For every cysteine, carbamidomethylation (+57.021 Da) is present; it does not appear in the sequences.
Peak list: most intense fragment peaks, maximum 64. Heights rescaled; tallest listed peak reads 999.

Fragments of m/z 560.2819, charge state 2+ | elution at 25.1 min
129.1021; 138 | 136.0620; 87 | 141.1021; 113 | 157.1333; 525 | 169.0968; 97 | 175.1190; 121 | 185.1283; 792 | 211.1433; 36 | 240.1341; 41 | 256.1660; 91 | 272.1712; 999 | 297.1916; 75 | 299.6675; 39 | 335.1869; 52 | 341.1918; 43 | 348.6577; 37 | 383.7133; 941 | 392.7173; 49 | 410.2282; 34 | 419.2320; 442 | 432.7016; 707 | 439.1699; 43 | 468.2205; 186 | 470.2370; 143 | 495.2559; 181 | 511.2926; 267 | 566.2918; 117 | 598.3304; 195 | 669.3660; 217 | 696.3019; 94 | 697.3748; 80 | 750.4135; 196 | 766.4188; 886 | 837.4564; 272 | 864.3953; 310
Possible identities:
* ALAPAKES[+79.9663]PR (0.99)
Modifications: phosphorylation on S8
Matched intensity: 92%
Bonds covered: 6 of 9
Protein match: Treacle protein (TCOF1, Q13428)
Residues: 899-908
Protein's organism: Homo sapiens
Neutral mass: 1118.549 Da
Cleavage: one end was not made by the enzyme
Order not shown by the fragments: A1-L2, P4-A5, K6-E7
Peak annotations:
129.1021; 138 none | 136.0620; 87 none | 141.1021; 113 int AP-CO | 157.1333; 525 a2 | 169.0968; 97 int AP | 175.1190; 121 y1 | 185.1283; 792 b2 | 211.1433; 36 none | 240.1341; 41 int APA | 256.1660; 91 b3 | 272.1712; 999 y2 | 297.1916; 75 int PAK | 299.6675; 39 y5-H3PO4 2+ | 335.1869; 52 y6-H3PO4 2+ | 341.1918; 43 y3-H3PO4 | 348.6577; 37 y5 2+ | 383.7133; 941 y7-H3PO4 2+ | 392.7173; 49 none | 410.2282; 34 none | 419.2320; 442 y8-H3PO4 2+ | 432.7016; 707 y7 2+ | 439.1699; 43 y3 | 468.2205; 186 y8 2+ | 470.2370; 143 y4-H3PO4 | 495.2559; 181 none | 511.2926; 267 prec-H3PO4 2+ | 566.2918; 117 none | 598.3304; 195 y5-H3PO4 | 669.3660; 217 y6-H3PO4 | 696.3019; 94 y5 | 697.3748; 80 none | 750.4135; 196 b8-H3PO4 | 766.4188; 886 y7-H3PO4 | 837.4564; 272 y8-H3PO4 | 864.3953; 310 y7

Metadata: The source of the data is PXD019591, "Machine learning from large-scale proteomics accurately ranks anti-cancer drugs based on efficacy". Taxonomy: Homo sapiens. Sample conditions: material: cancer cell line. Digestion: trypsin. Spectra were acquired on Q Exactive Plus.